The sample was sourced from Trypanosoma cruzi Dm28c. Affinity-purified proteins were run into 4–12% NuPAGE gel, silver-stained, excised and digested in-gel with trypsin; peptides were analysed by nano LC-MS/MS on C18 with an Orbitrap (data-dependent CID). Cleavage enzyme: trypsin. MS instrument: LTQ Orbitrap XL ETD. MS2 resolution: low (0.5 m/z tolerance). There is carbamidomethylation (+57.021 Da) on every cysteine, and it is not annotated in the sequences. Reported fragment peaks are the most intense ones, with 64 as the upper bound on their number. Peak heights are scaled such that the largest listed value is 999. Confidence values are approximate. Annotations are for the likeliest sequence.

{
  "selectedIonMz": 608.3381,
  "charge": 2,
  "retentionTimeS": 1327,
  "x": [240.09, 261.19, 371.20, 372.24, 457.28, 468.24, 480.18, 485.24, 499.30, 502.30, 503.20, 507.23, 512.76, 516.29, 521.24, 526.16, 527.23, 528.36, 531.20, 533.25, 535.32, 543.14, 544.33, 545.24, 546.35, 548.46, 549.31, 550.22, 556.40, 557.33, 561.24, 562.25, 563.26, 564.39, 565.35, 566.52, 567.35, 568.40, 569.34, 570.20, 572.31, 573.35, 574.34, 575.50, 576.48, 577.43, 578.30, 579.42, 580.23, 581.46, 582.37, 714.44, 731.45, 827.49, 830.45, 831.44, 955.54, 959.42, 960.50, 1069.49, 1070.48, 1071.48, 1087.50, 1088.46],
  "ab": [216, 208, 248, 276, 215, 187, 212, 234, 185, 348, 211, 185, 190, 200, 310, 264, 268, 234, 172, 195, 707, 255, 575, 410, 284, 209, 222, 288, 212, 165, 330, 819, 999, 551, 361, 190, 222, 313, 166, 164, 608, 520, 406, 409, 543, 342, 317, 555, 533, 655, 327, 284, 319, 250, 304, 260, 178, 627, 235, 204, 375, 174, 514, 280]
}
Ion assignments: 240.09 [b2-NH3+], 261.19 [y2+], 371.20 [y3-H2O+], 372.24 [y3-NH3+], 457.28 [a4+], 468.24 [b4-NH3+], 480.18 [y8++], 485.24 [b4+], 502.30 [y4+], 544.33 [y9++], 714.44 [b6+], 731.45 [y6+], 827.49 [b7+], 830.45 [y7+], 955.54 [b8+], 959.42 [y8+], 960.50 [y8+ isotope], 1069.49 [b9+], 1087.50 [y9+], 1088.46 [y9+ isotope]
Rank 1: KQEVQTLQNK
Certainty: 99%
Calculated monoisotopic mass: 1214.6619 Da
Mass error: -0.2 ppm
Share of listed intensity explained: 28%
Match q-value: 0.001
Organism: Trypanosoma cruzi
Order not fixed by the main ion series: Q5-T6